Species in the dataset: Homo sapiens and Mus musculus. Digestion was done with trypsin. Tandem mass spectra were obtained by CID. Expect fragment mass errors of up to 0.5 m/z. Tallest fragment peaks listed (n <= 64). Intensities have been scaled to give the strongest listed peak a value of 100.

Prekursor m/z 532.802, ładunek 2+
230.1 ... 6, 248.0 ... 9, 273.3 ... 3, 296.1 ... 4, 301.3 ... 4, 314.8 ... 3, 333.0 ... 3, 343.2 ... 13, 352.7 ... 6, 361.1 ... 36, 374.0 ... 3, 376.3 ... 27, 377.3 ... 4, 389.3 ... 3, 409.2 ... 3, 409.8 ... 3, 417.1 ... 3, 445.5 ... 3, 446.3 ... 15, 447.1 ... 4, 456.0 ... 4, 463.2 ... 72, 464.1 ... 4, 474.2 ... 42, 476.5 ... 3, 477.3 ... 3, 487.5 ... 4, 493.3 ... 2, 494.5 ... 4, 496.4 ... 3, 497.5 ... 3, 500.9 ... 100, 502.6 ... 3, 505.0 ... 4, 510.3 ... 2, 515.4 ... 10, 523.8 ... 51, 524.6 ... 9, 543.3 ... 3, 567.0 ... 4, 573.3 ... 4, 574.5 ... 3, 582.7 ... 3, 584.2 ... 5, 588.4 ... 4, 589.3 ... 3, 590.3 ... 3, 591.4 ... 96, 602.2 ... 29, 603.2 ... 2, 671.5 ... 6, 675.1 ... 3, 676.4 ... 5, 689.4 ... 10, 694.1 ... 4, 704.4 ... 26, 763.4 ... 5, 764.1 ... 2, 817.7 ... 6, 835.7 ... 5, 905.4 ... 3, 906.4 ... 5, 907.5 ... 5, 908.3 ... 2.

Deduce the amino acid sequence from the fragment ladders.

With a charge of 2+, the precursor at m/z 532.802 amounts to 1063.589 Da as a neutral molecule.

Reading from the C-terminal end, the y series starts at water plus a proton (19.018):
y1 376.3: +357.3 = K(+229.16)
y2 463.2: +86.9 = S
y3 591.4: +128.2 = Q
y4 704.4: +113.0 = L/I
The whole peptide (MH+) lies 360.2 above the last y ion, matching residues left unassigned

b series, reading in from the N-terminus, initial value a proton (1.007):
b2 248.0: +247.0 = tentatively C(+57.02) + S, order unknown
b3 361.1: +113.1 = L/I
b4 474.2: +113.1 = L/I
b5 602.2: +128.0 = Q
b6 689.4: +87.2 = S
Difference between MH+ less water and the last b ion: 357.2 = K(+229.16)

These singly charged ions give only part of the sequence: {247.0}LLQSK(tmt). L = Leu or Ile.

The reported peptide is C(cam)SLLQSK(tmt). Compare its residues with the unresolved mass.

- C(cam)S: calculated 247.063, observed 247.0
Calculated mass 1063.590 Da; observed 1063.589 Da.

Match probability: 99%
Interpreted peaks:
y_1 376.3
y_2 463.2
y_3 591.4
y_4 704.4
b_2 248.0
b_3 361.1
b_4 474.2
b_5 602.2
b_6 689.4
y_3-H2O 573.3
b_2-H2O 230.1
b_3-H2O 343.2
b_5-H2O 584.2
y_2-NH3 or a_4 446.3
p-H2O(2+) 523.8
y_1+i 377.3
y_2+i 464.1
b_5+i 603.2